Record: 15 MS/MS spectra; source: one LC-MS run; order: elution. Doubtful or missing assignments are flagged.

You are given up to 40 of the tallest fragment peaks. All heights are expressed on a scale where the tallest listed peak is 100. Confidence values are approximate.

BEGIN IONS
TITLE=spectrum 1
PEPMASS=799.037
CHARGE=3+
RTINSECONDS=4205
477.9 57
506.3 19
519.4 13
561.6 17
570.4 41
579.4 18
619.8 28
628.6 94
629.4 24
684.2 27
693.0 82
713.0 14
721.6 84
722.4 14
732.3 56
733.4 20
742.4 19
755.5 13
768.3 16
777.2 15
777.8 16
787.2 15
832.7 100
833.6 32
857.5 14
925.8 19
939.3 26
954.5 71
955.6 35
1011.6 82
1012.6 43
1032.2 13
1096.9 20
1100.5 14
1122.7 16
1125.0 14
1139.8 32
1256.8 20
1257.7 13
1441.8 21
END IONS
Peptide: unidentified
Neutral mass: 2394.089 Da

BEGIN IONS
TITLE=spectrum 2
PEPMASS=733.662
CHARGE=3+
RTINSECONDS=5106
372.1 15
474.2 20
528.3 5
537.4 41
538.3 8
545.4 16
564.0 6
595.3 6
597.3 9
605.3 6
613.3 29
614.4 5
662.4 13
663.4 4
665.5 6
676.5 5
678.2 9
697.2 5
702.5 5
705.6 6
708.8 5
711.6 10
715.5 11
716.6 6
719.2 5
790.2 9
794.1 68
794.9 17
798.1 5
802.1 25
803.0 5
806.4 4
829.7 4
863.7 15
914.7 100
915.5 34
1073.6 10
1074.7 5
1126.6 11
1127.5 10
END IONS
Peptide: GDAGAP(ox)GAP(ox)GSQGAP(ox)GLQGMP(ox)GER (prob. 0.40) or something unlisted (prob. 0.60)
Neutral mass: 2197.964 Da
Fragment annotation: {"b5": 372.1, "y4": 474.2, "y10(2+)": 537.4, "b8-18": 595.3, "y5": 605.3, "b8": 613.3, "b8 M+1": 614.4, "y6": 662.4, "y6 M+1": 663.4, "y13(2+)": 665.5, "b17(2+)": 705.6, "y14(2+)": 708.8, "y7": 790.2, "y16(2+)": 794.1, "b19(2+)": 798.1, "y17(2+)": 829.7, "b20(2+)": 863.7, "y19(2+)": 914.7, "y10": 1073.6, "y10 M+1": 1074.7, "b14 or y11-18": 1126.6}

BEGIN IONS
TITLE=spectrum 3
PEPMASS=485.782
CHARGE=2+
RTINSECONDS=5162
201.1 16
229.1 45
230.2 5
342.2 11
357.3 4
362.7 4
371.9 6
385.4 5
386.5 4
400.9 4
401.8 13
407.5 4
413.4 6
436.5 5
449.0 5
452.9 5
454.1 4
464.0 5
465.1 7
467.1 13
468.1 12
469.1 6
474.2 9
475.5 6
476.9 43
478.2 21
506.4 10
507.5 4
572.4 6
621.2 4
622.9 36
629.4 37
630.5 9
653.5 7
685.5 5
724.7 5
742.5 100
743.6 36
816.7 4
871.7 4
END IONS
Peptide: VELGTNPLK (prob. 0.98)
Chemical formula: C43H75N11O14 | Theoretical neutral mass: 969.5495 Da | Share of listed intensity explained: 61% | Neutral mass: 969.549 Da | Peptide ends: one end was not made by the enzyme
Fragment annotation: {"a2": 201.1, "b2": 229.1, "b3": 342.2, "y3": 357.3, "y7(2+)": 371.9, "y8(2+)": 436.5, "precursor-18(2+)": 476.9, "y5": 572.4, "y6": 629.4, "y6 M+1": 630.5, "y7-18": 724.7, "y7": 742.5, "y7 M+1": 743.6, "y8": 871.7}

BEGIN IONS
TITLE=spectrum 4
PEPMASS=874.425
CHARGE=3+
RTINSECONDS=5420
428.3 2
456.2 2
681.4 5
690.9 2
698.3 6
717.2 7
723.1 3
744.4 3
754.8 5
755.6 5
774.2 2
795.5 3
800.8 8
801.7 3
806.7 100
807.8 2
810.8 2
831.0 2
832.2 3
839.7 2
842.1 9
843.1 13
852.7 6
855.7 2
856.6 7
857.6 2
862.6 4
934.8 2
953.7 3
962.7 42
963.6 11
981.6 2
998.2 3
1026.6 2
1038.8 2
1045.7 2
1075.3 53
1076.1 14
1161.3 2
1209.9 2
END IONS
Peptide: GFPGNPGAPGSPGPAGHQGAVGSP(ox)GPAGPR (prob. 0.35) or something unlisted (prob. 0.65)
Neutral mass: 2620.253 Da
Fragment annotation: {"b8": 698.3, "b9": 795.5, "y28-18(3+)": 800.8, "y28(3+)": 806.7, "y19(2+)": 842.1, "b10": 852.7, "y29(3+)": 855.7, "b20(2+)": 856.6, "y22-18(2+)": 953.7, "y22(2+)": 962.7, "y23(2+)": 998.2, "y24(2+)": 1026.6, "y12": 1038.8, "y25(2+)": 1075.3}

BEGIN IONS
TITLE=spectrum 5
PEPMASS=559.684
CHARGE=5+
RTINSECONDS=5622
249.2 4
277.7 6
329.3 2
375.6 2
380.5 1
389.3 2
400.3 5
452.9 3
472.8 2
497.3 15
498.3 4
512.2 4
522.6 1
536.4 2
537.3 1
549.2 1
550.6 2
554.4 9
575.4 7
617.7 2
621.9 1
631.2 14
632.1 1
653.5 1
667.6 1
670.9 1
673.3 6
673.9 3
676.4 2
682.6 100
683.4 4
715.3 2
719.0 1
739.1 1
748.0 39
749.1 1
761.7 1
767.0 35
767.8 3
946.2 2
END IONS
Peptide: unknown
Neutral mass: 2793.384 Da

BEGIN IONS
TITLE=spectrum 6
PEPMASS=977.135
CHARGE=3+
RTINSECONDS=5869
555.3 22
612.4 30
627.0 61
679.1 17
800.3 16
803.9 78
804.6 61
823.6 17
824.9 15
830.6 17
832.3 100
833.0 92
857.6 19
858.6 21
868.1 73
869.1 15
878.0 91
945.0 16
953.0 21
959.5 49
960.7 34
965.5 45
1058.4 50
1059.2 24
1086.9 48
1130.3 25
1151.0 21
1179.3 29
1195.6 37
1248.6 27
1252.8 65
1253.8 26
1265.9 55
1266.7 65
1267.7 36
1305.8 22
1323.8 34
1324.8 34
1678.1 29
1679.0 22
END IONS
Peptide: GPTGSP(ox)GTSGPP(ox)GLAGPP(ox)GSP(ox)GPQGSTGPP(ox)GIR (prob. 0.35) or something unlisted (prob. 0.65)
Neutral mass: 2928.383 Da
Fragment annotation: {"y6": 612.4, "y13(2+)": 627.0, "y17(2+)": 803.9, "y18-18(2+)": 823.6, "b20-18(2+)": 830.6, "y18(2+)": 832.3, "y9": 857.6, "y19(2+)": 868.1, "y21(2+)": 953.0, "y23(2+)": 1058.4, "y24(2+)": 1086.9, "y25(2+)": 1130.3, "b28-18(2+)": 1179.3, "b14": 1195.6, "y13": 1252.8, "y13 M+1": 1253.8, "y28(2+)": 1265.9, "b15": 1266.7, "b15 M+1": 1267.7, "b16-18": 1305.8, "b16": 1323.8, "b16 M+1": 1324.8}

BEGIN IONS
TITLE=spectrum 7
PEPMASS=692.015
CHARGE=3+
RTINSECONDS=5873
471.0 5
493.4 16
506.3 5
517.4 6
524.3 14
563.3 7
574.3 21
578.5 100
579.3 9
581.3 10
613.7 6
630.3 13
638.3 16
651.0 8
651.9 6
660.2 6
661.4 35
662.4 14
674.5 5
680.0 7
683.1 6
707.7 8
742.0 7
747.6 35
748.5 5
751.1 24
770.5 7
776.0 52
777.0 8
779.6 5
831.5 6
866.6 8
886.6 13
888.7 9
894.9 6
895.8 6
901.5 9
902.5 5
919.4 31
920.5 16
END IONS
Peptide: GSPGPQGPP(ox)GAP(ox)GPGGISGITGAR (prob. 0.35) or GSPGPQGPP(ox)GAPGP(ox)GGISGITGAR (prob. 0.05) or something unlisted (prob. 0.60)
The site of the modification is ambiguous.
Neutral mass: 2073.023 Da
Fragment annotation under the best match: {"y11(2+)": 493.4, "b6-18": 506.3, "y5": 517.4, "b6": 524.3, "b7-18": 563.3, "y6": 574.3, "y13(2+)": 578.5, "b7": 581.3, "b16(2+)": 651.0, "b8-18": 660.2, "y7": 661.4, "y7 M+1": 662.4, "b17(2+)": 707.7, "y17(2+)": 747.6, "b18(2+)": 751.1, "b19-18(2+)": 770.5, "y18(2+)": 776.0, "b21(2+)": 886.6, "y20(2+) or y10": 888.7, "b11-18": 901.5, "b11": 919.4, "b11 M+1": 920.5}

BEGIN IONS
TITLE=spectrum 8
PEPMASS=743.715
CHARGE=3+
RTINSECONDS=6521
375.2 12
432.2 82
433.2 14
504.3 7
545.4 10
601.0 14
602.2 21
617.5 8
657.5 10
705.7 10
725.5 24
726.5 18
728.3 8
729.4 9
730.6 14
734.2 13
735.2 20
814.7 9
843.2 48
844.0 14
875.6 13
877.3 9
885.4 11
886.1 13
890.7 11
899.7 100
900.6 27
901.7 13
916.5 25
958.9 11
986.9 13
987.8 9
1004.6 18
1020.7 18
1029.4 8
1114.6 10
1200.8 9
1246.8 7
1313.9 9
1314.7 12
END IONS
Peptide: GAQGPPGPTGPP(ox)GLIGEQGIP(ox)GSR (prob. 0.30) or something unlisted (prob. 0.70)
Neutral mass: 2228.123 Da
Fragment annotation: {"y4": 432.2, "y4 M+1": 433.2, "y5": 545.4, "b14(2+)": 601.0, "y6": 602.2, "y14(2+)": 705.7, "y7": 730.6, "y15(2+)": 734.2, "b18(2+)": 814.7, "b19(2+)": 843.2, "b20-18(2+)": 890.7, "b20(2+)": 899.7, "y9": 916.5, "y20(2+)": 958.9, "y21(2+)": 986.9, "y10": 1029.4, "b14": 1200.8, "b15": 1313.9}

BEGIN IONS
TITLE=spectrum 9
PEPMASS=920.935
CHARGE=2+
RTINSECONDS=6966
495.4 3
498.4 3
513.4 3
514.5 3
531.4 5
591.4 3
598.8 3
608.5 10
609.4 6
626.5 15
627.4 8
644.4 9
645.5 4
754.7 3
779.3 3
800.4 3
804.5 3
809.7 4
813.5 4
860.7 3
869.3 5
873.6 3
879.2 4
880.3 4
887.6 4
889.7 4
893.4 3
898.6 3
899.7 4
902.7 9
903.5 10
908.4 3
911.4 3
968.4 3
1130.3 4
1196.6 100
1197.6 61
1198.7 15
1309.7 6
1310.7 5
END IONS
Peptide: ITQTSLPPDM(ox)YEC(cam)LR picked at isotope +1 (prob. 0.65) or ITQTSLP(ox)PDMYEC(cam)LR picked at isotope +1 (prob. 0.05) or something unlisted (prob. 0.30)
The site of the modification is ambiguous.
Neutral mass: 1839.855 Da (M+1 peak)
Fragment annotation under the best match: {"b5-18": 513.4, "b5": 531.4, "b6-18": 626.5, "b6": 644.4, "b6 M+1": 645.5, "y13(2+)": 813.5, "y6": 887.6, "y9": 1196.6, "y9 M+1": 1197.6, "y10": 1309.7, "y10 M+1": 1310.7}

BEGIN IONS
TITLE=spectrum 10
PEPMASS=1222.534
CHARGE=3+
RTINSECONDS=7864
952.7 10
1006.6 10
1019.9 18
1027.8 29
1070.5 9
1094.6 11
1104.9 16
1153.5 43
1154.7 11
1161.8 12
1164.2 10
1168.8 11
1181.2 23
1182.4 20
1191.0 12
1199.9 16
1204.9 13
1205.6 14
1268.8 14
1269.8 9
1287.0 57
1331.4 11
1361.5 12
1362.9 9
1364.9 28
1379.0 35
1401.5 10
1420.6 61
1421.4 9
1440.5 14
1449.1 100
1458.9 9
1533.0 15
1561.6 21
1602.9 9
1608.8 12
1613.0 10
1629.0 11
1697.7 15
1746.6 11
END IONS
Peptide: GSQGSQGPAGPP(ox)GPP(ox)GPPGPP(ox)GPSGGGYDFGYEGDFYR (prob. 0.15) or GSQGSQGPAGPP(ox)GPP(ox)GPP(ox)GPPGPSGGGYDFGYEGDFYR (prob. 0.10) or something unlisted (prob. 0.75)
The site of the modification is ambiguous.
Neutral mass: 3664.580 Da
Fragment annotation under the best match: {"y8": 1006.6, "y19(2+)": 1027.8, "b13": 1094.6, "y21(2+)": 1104.9, "y9": 1153.5, "b28(2+)": 1199.9, "y25(2+)": 1287.0, "b16": 1361.5, "y28(2+)": 1420.6, "y29(2+)": 1449.1, "y31(2+)": 1533.0, "y32(2+)": 1561.6, "y35(2+)": 1697.7, "b37(2+)": 1746.6}

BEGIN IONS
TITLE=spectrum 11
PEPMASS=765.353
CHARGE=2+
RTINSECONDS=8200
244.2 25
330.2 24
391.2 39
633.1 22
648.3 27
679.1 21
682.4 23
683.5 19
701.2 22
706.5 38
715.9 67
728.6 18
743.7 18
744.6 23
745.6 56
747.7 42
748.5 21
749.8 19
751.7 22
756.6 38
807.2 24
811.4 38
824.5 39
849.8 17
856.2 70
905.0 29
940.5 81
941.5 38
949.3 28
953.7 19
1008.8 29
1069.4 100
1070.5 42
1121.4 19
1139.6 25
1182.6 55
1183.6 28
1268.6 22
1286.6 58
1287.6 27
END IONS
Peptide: FSILEEEC(cam)MFPK (prob. 0.99)
Chemical formula: C69H104N14O21S2 | Theoretical neutral mass: 1528.6942 Da | Share of listed intensity explained: 52% | Neutral mass: 1528.691 Da | Peptide ends: one end was not made by the enzyme
Fragment annotation: {"y2": 244.2, "b3-18": 330.2, "y3": 391.2, "y10(2+)": 648.3, "y5": 682.4, "precursor-18(2+)": 756.6, "y6": 811.4, "y7": 940.5, "y7 M+1": 941.5, "y8": 1069.4, "y8 M+1": 1070.5, "b9-18": 1121.4, "b9": 1139.6, "y9": 1182.6, "y9 M+1": 1183.6, "b10-18": 1268.6, "b10": 1286.6, "b10 M+1": 1287.6}

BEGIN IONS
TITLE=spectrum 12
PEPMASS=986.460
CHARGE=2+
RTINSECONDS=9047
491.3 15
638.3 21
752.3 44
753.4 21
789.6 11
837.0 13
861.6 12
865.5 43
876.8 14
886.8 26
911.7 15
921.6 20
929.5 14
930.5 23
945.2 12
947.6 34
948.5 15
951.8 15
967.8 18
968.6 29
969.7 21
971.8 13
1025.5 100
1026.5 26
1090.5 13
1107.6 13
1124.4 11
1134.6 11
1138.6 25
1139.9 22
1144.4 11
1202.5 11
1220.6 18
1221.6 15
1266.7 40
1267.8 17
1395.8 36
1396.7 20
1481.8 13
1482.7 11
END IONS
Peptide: DFNSLEQLC(cam)INFTNEK (prob. 0.99)
Chemical formula: C85H130N22O30S | Theoretical neutral mass: 1970.9044 Da | Share of listed intensity explained: 69% | Neutral mass: 1970.905 Da | Peptide ends: one end was not made by the enzyme
Fragment annotation: {"y4": 491.3, "y5": 638.3, "y6": 752.3, "y6 M+1": 753.4, "y13-18(2+)": 789.6, "y7": 865.5, "b8-18": 929.5, "b8-17": 930.5, "b8": 947.6, "b8 M+1": 948.5, "y8": 1025.5, "y8 M+1": 1026.5, "b9-17": 1090.5, "b9": 1107.6, "y9": 1138.6, "b10-18": 1202.5, "b10": 1220.6, "b10 M+1": 1221.6, "y10": 1266.7, "y10 M+1": 1267.8, "y11": 1395.8, "y11 M+1": 1396.7, "b12": 1481.8, "b12 M+1": 1482.7}

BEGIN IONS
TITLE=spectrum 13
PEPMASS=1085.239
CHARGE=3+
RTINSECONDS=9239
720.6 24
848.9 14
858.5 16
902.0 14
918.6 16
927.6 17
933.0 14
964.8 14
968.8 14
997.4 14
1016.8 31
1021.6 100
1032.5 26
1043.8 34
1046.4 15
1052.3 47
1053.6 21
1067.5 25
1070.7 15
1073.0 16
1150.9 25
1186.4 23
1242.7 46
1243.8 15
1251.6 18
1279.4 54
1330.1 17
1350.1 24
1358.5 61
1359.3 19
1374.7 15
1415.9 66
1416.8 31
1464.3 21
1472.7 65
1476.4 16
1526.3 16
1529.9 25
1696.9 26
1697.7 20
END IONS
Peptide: VPIIDGTGEATLSQGVLLN(deam)GVHYSSVNDLVGK (prob. 0.80) or something unlisted (prob. 0.20)
Neutral mass: 3252.695 Da
Fragment annotation: {"y16(2+)": 858.5, "y9": 918.6, "y18-18(2+)": 927.6, "y20(2+)": 1043.8, "y31(3+)": 1052.3, "y24(2+)": 1251.6, "y25(2+)": 1279.4, "y26(2+)": 1330.1, "y27(2+)": 1358.5, "y13": 1374.7, "y28(2+)": 1415.9, "y29(2+)": 1472.7, "b29(2+)": 1476.4}

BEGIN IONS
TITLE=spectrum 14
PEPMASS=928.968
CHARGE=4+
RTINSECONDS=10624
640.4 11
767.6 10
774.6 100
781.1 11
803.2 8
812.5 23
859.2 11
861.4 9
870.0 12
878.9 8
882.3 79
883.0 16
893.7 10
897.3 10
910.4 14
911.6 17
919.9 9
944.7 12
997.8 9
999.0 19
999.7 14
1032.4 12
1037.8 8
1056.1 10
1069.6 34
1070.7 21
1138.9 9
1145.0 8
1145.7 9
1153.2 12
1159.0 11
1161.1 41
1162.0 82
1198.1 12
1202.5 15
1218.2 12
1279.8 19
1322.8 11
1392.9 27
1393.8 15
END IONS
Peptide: FVDVIHTDAAPIIPNLGFGMSQTVGHLDFFPN(deam)GGK (prob. 0.75) or something unlisted (prob. 0.25)
Neutral mass: 3711.843 Da
Fragment annotation: {"b12(2+)": 640.4, "y7": 767.6, "y22(3+)": 774.6, "b7": 812.5, "b16(2+)": 859.2, "y8 or y25(3+)": 882.3, "y17(2+)": 897.3, "b27(3+)": 944.7, "y19(2+)": 999.0, "b10": 1069.6, "b10 M+1": 1070.7, "y22(2+)": 1161.1, "b12": 1279.8, "y25(2+)": 1322.8, "b13": 1392.9}

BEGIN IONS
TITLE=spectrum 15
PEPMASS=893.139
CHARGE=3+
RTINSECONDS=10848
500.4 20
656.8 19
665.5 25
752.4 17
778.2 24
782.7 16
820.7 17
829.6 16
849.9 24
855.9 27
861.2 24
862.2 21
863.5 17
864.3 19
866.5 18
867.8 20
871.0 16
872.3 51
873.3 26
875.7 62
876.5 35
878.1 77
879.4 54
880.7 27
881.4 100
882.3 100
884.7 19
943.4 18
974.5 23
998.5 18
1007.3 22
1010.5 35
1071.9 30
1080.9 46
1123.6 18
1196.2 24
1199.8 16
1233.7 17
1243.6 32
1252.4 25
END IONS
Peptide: VISTVTN(deam)NIQQIIEIEDTFETLR (prob. 0.40) or VISTVTNN(deam)IQQIIEIEDTFETLR (prob. 0.30) or VISTVTNNIQ(deam)QIIEIEDTFETLR (prob. 0.10) or something unlisted (prob. 0.20)
The site of the modification is ambiguous.
Neutral mass: 2676.395 Da
Fragment annotation under the best match: {"b5": 500.4, "b12(2+)": 656.8, "y5": 665.5, "b14(2+)": 778.2, "y7": 881.4, "b9": 943.4, "b18(2+)": 1007.3, "y8": 1010.5, "b19-18(2+) or b10": 1071.9, "b19(2+)": 1080.9, "y9": 1123.6, "b11": 1199.8, "b22(2+) or y10": 1252.4}

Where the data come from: This sample is of Sus scrofa domesticus origin. Peptides were produced with trypsin as the protease. The mass spectrometer was LTQ Orbitrap Elite. Expect fragment mass errors of up to 0.5 m/z.